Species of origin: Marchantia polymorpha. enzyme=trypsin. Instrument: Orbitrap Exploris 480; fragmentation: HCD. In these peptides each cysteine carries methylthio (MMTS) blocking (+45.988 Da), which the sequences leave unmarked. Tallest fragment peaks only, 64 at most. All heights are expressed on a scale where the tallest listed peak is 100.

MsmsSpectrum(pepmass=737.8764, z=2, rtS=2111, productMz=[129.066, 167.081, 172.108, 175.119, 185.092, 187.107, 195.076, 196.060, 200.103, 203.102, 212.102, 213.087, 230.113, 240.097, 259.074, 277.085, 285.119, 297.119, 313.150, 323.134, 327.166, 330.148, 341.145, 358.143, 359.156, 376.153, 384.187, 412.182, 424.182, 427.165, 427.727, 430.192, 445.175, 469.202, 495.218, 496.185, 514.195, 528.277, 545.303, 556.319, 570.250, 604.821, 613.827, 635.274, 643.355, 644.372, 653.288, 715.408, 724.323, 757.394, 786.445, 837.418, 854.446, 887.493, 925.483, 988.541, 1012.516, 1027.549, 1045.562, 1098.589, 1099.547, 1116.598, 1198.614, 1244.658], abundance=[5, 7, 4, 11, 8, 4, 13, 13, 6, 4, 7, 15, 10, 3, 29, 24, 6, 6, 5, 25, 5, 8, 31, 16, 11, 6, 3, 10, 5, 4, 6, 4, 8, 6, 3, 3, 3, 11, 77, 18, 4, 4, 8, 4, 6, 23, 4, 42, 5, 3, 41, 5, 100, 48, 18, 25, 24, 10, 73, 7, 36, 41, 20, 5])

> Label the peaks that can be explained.
mz,ion
175.119,y1 +R
545.303,y5
644.372,y6 +V
715.408,y7 +A
786.445,y8 +A
887.493,y9 +T
988.541,y10 +T
1045.562,y11 +G
1116.598,y12 +A
1244.658,y13 +Q
359.156,b3 +ETQ
430.192,b4 +A
528.277,y5-NH3
1027.549,y11-H2O
1098.589,y12-H2O
613.827,y13-H2O(2+)
213.087,b2-H2O
341.145,b3-H2O
412.182,b4-H2O
469.202,b5-H2O
570.250,b6-H2O
203.102,a2
129.066,int. AG
172.108,int. QA-CO
200.103,int. QA
212.102,int. TQ-H2O
230.113,int. TQ

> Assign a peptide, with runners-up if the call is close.
ETQAGTTAAVPATTR (very high, 99%)